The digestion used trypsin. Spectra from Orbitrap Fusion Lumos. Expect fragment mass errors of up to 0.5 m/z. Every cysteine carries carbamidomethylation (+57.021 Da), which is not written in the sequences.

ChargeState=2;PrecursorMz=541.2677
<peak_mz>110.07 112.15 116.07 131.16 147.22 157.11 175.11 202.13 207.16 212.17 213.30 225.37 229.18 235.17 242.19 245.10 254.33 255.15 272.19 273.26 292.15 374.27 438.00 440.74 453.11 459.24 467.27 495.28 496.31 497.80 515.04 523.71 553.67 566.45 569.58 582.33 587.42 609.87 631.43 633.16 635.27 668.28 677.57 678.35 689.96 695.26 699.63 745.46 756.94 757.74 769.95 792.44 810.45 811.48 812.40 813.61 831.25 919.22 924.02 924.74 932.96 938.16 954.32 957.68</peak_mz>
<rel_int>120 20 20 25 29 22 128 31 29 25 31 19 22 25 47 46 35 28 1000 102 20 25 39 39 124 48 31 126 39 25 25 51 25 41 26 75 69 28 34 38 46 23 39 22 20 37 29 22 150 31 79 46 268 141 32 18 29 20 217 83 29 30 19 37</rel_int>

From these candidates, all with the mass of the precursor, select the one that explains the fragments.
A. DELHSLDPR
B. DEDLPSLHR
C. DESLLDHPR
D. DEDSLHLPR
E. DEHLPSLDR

A - DELHSLDPR.

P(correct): 99%
Peak identities:
  110.07 Imm-H
  175.11 y1
  245.10 b2
  272.19 y2
  467.27 a4
  495.28 b4
  496.31 b4 M+1
  582.33 b5
  587.42 y5
  792.44 b7-H2O
  810.45 b7
  811.48 b7 M+1